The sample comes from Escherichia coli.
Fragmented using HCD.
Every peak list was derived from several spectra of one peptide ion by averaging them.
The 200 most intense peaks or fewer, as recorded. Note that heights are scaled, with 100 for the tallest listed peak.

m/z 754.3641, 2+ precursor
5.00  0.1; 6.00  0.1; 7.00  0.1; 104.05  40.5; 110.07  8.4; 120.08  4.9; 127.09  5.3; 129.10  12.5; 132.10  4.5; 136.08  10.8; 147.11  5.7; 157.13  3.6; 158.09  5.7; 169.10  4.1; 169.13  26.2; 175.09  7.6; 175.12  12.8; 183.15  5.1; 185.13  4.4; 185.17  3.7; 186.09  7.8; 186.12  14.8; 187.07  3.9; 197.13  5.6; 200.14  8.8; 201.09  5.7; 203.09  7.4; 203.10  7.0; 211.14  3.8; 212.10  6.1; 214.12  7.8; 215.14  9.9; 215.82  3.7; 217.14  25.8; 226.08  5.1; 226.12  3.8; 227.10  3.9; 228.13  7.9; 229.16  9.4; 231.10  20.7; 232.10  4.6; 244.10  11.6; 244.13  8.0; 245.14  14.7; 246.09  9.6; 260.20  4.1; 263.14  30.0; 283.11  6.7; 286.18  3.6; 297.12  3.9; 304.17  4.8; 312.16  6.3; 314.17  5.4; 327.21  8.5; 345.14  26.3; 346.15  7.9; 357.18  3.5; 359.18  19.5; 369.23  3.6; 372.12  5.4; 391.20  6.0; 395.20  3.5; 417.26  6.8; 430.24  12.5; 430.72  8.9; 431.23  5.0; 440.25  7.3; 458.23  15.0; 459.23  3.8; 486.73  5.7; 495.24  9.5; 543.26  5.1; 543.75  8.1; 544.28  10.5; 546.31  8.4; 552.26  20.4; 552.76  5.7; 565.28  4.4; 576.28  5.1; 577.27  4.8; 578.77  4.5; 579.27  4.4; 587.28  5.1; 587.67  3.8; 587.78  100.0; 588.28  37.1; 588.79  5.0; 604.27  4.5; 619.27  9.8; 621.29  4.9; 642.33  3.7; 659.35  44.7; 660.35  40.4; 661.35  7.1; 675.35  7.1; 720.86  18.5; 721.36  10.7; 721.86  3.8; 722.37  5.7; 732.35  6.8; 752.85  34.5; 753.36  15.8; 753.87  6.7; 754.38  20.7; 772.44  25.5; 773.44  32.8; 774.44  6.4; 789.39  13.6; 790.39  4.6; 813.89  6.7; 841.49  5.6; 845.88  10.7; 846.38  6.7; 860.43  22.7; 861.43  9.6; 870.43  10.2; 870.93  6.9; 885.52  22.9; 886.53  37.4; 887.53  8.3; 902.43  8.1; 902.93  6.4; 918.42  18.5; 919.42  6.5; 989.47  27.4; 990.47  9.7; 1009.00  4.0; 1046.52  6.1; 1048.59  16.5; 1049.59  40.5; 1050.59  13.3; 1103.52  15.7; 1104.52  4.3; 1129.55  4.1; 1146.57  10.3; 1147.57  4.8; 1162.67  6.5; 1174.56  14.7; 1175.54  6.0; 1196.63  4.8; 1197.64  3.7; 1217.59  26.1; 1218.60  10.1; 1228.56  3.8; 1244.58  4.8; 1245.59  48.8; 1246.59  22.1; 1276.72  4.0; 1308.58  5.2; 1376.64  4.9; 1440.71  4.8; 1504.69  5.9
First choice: RFIEENAENAAMI
Confidence: 99%
Could also be: n/a
PTMs: none; Calculated mass: 1506.7137 Da; Intensity explained: 36%; Backbone bonds with an ion: 10 of 12; Stretches of unproven order: R1-I3
Annotated peaks: 132.10 y1; 263.14 y2; 417.26 b3; 546.31 b4; 675.35 b5; 789.39 b6; 395.20 b6^2; 860.43 b7; 430.72 b7^2; 989.47 b8; 495.24 b8^2; 1103.52 b9; 552.26 b9^2; 1174.56 b10; 587.78 b10^2; 1245.59 b11; 1376.64 b12; 245.14 y2-H2O; 486.73 b8-NH3^2; 543.26 b9-H2O^2; 543.75 b9-NH3^2; 578.77 b10-H2O^2; 579.27 b10-NH3^2; 1228.56 b11-NH3; 1146.57 a10; 1217.59 a11; 754.38 prec^2; 104.05 immonium M; 120.08 immonium F; 552.76 b9^2 isotope; 588.28 b10^2 isotope; 588.79 b10^2 2nd isotope; 790.39 b6 isotope; 861.43 b7 isotope; 990.47 b8 isotope; 1104.52 b9 isotope; 1147.57 a10 isotope; 1175.54 b10 isotope; 1218.60 a11 isotope; 1246.59 b11 isotope